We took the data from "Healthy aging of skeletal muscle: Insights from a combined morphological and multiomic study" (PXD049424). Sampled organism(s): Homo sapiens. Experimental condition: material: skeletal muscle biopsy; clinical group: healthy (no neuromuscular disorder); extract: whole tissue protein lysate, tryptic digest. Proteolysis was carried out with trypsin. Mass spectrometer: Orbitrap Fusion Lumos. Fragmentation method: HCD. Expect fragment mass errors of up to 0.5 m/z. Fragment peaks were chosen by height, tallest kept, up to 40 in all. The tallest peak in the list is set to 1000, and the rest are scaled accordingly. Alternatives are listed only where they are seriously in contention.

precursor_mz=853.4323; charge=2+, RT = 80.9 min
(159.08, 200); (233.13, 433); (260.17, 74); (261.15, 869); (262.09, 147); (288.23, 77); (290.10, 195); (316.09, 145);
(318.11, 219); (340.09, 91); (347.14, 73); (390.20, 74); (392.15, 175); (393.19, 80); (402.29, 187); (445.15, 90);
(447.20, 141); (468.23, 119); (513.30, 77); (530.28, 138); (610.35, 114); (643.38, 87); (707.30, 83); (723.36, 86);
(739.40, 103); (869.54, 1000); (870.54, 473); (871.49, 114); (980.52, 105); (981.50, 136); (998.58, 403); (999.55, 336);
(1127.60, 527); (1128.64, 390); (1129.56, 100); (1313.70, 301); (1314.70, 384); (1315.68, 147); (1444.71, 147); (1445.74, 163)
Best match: LFMWEEPEIQAALK picked at isotope +1 - 0.80
Observed mass: 1704.850 Da (M+1 peak)
Labelled peaks: {"260.17": "y(2)+", "402.29": "y(4)+", "530.28": "y(5)+", "643.38": "y(6)+", "869.54": "y(8)+", "998.58": "y(9)+", "1127.60": "y(10)+", "1313.70": "y(11)+", "1444.71": "y(12)+", "723.36": "y(12)++", "261.15": "b(2)+", "392.15": "b(3)+", "707.30": "b(5)+", "1445.74": "b(12)+", "513.30": "y(5)-NH3+", "980.52": "y(9)-H2O+", "981.50": "y(9)-NH3+", "233.13": "a(2)+", "159.08": "W immonium", "870.54": "y(8)+ M+1", "1128.64": "y(10)+ M+1"}